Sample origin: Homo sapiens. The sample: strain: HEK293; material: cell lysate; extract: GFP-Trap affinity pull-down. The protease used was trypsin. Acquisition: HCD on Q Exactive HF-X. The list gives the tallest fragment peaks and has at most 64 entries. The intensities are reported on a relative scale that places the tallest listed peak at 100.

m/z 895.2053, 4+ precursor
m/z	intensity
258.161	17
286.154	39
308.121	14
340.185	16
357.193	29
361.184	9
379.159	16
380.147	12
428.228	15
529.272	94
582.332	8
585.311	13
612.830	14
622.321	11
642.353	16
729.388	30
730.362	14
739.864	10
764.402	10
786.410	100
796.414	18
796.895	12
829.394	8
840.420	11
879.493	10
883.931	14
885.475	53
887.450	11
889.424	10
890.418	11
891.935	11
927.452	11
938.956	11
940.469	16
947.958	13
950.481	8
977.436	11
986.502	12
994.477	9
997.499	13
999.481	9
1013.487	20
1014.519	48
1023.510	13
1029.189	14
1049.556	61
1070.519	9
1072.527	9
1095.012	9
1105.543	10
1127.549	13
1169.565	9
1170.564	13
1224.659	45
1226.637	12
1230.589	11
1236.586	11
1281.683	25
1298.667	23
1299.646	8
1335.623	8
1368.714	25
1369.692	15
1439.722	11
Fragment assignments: 361.18 (y3), 529.27 (y5), 642.35 (y6), 729.39 (y7), 786.41 (y8), 885.48 (y9), 1014.52 (y10), 1224.66 (y12), 612.83 (y12++), 1281.68 (y13), 1368.71 (y14), 1439.72 (y15), 286.15 (b2), 357.19 (b3), 428.23 (b4), 796.41 (b7), 950.48 (b9), 1049.56 (b10), 739.86 (b15++), 947.96 (b19++), 1013.49 (b20++), 1105.54 (b22++), 997.50 (y10-NH3), 1070.52 (y22-NH3++), 938.96 (b19-H2O++), 258.16 (a2), 340.19 (int(PIE))
Top hit: VWAAPDRGPVPSTSGISSEMLASGPIEVGSLPAGER
Assignment confidence: 99%
Chemical formula: C155H249N43O52S | Calculated monoisotopic mass: 3576.7882 Da | Cleavages seen: 20 of 35 | Source protein: Ubiquitin carboxyl-terminal hydrolase 19 (USP19, O94966) | Position in protein: 929-964